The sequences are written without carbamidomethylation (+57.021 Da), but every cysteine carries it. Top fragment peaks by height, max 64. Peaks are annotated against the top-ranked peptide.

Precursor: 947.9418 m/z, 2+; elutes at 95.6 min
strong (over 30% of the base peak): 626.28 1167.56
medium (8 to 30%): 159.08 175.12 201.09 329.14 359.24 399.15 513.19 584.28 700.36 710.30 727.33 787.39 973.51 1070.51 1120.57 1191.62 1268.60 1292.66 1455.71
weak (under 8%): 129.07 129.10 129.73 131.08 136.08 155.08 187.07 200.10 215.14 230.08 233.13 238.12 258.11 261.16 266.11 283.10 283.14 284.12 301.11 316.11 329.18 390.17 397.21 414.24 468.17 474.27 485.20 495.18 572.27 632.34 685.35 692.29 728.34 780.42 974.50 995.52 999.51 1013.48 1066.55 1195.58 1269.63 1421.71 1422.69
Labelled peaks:
  175.12 y1 +R
  632.34 y5
  973.51 y8 +NNL
  1120.57 y9 +F
  1191.62 y10 +A
  1292.66 y11 +T
  1421.71 y12 +E
  159.08 b2 +SA
  131.08 a2
Call: SAEDAETAFNNLSLQER (confident)
Modifications: none; Elemental formula: C78H123N23O32; Calculated monoisotopic mass: 1893.8704 Da; Mass error: -0.7 ppm; Intensity explained: 15%; Cleavages seen: 8 of 16; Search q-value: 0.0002; Protein: Uncharacterized protein (D9Q98_006444, A0A9D4TKD0); Observed mass: 1893.869 Da

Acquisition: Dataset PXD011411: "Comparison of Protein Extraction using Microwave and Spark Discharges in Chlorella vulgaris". Organism: Chlorella vulgaris. Pellets bead-homogenised in TRIS/NaCl/TCEP buffer with CHAPS rinse; acetone precipitation, TCEP reduction, iodoacetamide alkylation, trypsin digestion, C18 stage-tip desalting; nano-LC reversed-phase C18 245 min gradient on Q Exactive, DDA Top10 HCD, label-free. The sample: material: whole cells; treatment: spark discharge; extract: pellet; time: directly processed. Protease used: trypsin. Setup: Q Exactive, HCD.